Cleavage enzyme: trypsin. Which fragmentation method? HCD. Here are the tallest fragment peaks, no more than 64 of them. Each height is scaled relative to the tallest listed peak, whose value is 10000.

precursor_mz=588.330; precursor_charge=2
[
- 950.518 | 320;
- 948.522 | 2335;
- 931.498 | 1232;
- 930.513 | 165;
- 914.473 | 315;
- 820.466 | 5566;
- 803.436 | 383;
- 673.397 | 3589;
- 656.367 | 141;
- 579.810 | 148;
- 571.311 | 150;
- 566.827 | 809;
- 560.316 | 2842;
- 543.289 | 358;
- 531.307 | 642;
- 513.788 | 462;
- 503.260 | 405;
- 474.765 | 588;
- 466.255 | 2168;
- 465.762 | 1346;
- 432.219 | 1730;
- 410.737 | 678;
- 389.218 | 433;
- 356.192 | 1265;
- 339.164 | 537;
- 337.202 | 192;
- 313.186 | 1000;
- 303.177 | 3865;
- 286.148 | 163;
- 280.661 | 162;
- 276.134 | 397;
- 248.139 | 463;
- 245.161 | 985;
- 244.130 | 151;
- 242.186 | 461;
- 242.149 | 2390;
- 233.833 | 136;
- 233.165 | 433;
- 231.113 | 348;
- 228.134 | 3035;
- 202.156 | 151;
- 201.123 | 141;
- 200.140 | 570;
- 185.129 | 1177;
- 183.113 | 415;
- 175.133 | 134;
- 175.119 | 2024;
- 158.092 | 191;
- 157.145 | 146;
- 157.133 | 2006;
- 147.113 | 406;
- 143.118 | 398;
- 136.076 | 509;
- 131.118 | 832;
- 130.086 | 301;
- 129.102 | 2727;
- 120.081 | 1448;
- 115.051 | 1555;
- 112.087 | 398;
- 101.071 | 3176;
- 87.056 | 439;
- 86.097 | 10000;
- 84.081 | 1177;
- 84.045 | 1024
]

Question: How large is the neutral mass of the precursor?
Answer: Applying (m/z − 1.00728) × 2 yields 1174.645 Da.

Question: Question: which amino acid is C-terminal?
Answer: Arginine, written R.

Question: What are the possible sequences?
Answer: [+43.0058]-ALQFLKEQR
Estimated confidence: 0.99
Alternative assignments: n/a

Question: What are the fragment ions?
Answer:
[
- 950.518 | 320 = ?;
- 948.522 | 2335 = y7;
- 931.498 | 1232 = y7-NH3;
- 930.513 | 165 = y7-H2O;
- 914.473 | 315 = ?;
- 820.466 | 5566 = y6;
- 803.436 | 383 = y6-NH3;
- 673.397 | 3589 = y5;
- 656.367 | 141 = y5-NH3;
- 579.810 | 148 = precursor-NH3 2+;
- 571.311 | 150 = ?;
- 566.827 | 809 = ?;
- 560.316 | 2842 = y4;
- 543.289 | 358 = y4-NH3;
- 531.307 | 642 = y8 2+;
- 513.788 | 462 = ?;
- 503.260 | 405 = b4;
- 474.765 | 588 = y7 2+;
- 466.255 | 2168 = y7-NH3 2+;
- 465.762 | 1346 = y7-H2O 2+;
- 432.219 | 1730 = y3;
- 410.737 | 678 = y6 2+;
- 389.218 | 433 = internal-LQF;
- 356.192 | 1265 = b3;
- 339.164 | 537 = b3-NH3;
- 337.202 | 192 = y5 2+;
- 313.186 | 1000 = ?;
- 303.177 | 3865 = y2;
- 286.148 | 163 = y2-NH3;
- 280.661 | 162 = y4 2+;
- 276.134 | 397 = internal-QF;
- 248.139 | 463 = internal-QF-CO;
- 245.161 | 985 = ?;
- 244.130 | 151 = ?;
- 242.186 | 461 = internal-LK;
- 242.149 | 2390 = internal-LQ;
- 233.833 | 136 = ?;
- 233.165 | 433 = ?;
- 231.113 | 348 = ?;
- 228.134 | 3035 = b2;
- 202.156 | 151 = ?;
- 201.123 | 141 = ?;
- 200.140 | 570 = a2;
- 185.129 | 1177 = ?;
- 183.113 | 415 = ?;
- 175.133 | 134 = ?;
- 175.119 | 2024 = y1;
- 158.092 | 191 = y1-NH3;
- 157.145 | 146 = ?;
- 157.133 | 2006 = ?;
- 147.113 | 406 = ?;
- 143.118 | 398 = ?;
- 136.076 | 509 = ?;
- 131.118 | 832 = ?;
- 130.086 | 301 = ?;
- 129.102 | 2727 = ?;
- 120.081 | 1448 = imm(F);
- 115.051 | 1555 = b1;
- 112.087 | 398 = imm(R-NH3);
- 101.071 | 3176 = imm(Q);
- 87.056 | 439 = a1;
- 86.097 | 10000 = imm(L/I);
- 84.081 | 1177 = imm(K-NH3);
- 84.045 | 1024 = imm(E-H2O)
]

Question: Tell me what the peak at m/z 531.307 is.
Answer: The identity of the m/z 531.307 peak is y8 2+: the last 8 residues (LQFLKEQR), charge 2+.

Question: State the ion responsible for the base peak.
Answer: Peak m/z 86.097 -> imm(L/I): the immonium ion of leucine or isoleucine.

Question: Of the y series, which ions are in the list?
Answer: y1, y2, y3, y4, y5, y6, y7 and y8.

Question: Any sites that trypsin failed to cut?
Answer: 1, namely after K6.